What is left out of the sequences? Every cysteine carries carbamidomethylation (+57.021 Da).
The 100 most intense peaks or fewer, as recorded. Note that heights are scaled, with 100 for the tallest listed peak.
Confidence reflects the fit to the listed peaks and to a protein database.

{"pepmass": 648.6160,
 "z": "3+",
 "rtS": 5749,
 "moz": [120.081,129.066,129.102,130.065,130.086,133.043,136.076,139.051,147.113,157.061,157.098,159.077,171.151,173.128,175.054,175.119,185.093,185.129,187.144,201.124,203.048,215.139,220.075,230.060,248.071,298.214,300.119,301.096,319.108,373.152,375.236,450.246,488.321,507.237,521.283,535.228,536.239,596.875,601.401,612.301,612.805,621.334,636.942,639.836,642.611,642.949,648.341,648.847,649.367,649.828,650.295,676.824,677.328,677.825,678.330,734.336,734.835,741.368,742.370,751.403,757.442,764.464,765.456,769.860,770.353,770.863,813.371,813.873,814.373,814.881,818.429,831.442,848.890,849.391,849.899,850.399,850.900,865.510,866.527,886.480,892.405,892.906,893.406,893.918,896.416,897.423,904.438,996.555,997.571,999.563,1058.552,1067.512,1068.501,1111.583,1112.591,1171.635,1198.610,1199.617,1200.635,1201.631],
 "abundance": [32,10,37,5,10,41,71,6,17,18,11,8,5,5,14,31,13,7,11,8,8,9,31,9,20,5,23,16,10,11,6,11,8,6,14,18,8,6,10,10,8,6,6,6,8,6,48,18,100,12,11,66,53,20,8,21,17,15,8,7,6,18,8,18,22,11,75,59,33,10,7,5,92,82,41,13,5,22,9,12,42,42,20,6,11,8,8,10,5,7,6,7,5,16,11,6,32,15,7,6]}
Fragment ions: 175.119 = y1, 450.246 = y4, 521.283 = y5, 741.368 = y7, 904.438 = y8, 612.301 = y10 2+, 676.824 = y11 2+, 734.336 = y12 2+, 769.860 = y13 2+, 813.371 = y14 2+, 848.890 = y15 2+, 892.405 = y16 2+, 248.071 = b2, 319.108 = b3, 230.060 = b2-H2O, 301.096 = b3-H2O, 133.043 = a1, 220.075 = a2, 642.611 = precursor-H2O 3+, 129.066 = internal AG, 159.077 = internal SA, 120.081 = imm. F, 136.076 = imm. Y, 612.805 = y10 2+ iso1, 642.949 = precursor-H2O 3+ iso1, 677.328 = y11 2+ iso1, 677.825 = y11 2+ iso2, 678.330 = y11 2+ iso3, 734.835 = y12 2+ iso1, 742.370 = y7 iso1, 813.873 = y14 2+ iso1, 814.373 = y14 2+ iso2, 814.881 = y14 2+ iso3, 849.391 = y15 2+ iso1, 849.899 = y15 2+ iso2, 850.399 = y15 2+ iso3, 892.906 = y16 2+ iso1, 893.406 = y16 2+ iso2
Rank 1: CSASADERYYGYAGAFR [near certain, 99%]
PTMs: only the fixed ones
Precursor mass error: -0.3 ppm
Share of listed intensity explained: 58%
Bond coverage: 12 of 16
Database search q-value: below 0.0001
Residues the ladder does not order: R8-Y9, G11-Y12, G14-F16

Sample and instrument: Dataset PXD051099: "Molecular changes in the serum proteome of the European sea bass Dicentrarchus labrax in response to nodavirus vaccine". Species sampled: Dicentrarchus labrax. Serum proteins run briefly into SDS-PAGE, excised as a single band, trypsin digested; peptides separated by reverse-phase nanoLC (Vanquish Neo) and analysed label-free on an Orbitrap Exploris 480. Recorded for this sample: material: blood serum. For digestion, trypsin was used. What were the spectra measured on? Orbitrap Exploris 480.